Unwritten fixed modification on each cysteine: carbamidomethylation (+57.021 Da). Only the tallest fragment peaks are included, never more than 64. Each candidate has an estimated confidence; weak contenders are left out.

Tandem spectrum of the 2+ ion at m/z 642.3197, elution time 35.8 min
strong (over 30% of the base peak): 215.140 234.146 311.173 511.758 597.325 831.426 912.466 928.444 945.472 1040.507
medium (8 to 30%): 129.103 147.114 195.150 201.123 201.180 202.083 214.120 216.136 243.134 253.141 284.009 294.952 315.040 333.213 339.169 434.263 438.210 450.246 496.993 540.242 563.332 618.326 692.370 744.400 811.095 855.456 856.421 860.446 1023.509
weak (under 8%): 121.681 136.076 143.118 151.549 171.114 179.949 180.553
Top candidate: [Gln->pyro-Glu]-QGAVNSFYTVSK 0.99
Modifications: cyclisation to pyroglutamate on the N-terminus | Formula: C58H86N14O19 | Calculated monoisotopic mass: 1282.6194 Da | Mass error: +4.3 ppm | Explained intensity: 57% | Backbone bonds with an ion: 8 of 11 | Species: Homo sapiens | Residues the ladder does not order: Q1-V4
Peak assignments: y1-H2O (129.10); imm(Y) (136.08); internal AV-CO (143.12); y1 (147.11); internal AV (171.11); internal TV (201.12); internal NS (202.08); internal VN (214.12); y2-H2O (216.14); y2 (234.15); a4 (311.17); y3 (333.21); b4 (339.17); y4 (434.26); b6 (540.24); y5 (597.33); y6 (744.40); y7 (831.43); y8-NH3 (928.44); y8 (945.47)

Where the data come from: Sample: Homo sapiens. Digestion protease: trypsin. Fragmentation was carried out by HCD.